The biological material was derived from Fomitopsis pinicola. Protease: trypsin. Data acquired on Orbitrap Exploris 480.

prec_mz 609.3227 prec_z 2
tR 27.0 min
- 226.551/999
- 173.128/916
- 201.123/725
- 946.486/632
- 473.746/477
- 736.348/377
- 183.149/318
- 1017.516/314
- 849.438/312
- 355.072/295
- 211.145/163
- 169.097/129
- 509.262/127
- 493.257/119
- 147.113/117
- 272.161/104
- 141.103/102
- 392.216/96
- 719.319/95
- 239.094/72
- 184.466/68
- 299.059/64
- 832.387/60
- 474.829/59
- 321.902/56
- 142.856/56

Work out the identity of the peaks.
147.113	y1
392.216	y4
736.348	y7
849.438	y8
946.486	y9
473.746	y9++
1017.516	y10
509.262	y10++
201.123	b2
272.161	b3
719.319	y7-NH3
173.128	a2
141.103	AP-CO internal
169.097	AP internal
183.149	PL-CO internal
211.145	PL internal

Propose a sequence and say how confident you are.
* SIAPLQDTSSAK (99%)

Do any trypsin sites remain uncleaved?
It has none.

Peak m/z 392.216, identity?
m/z 392.216 corresponds to y4, i.e. the last 4 residues (SSAK), charge 1+.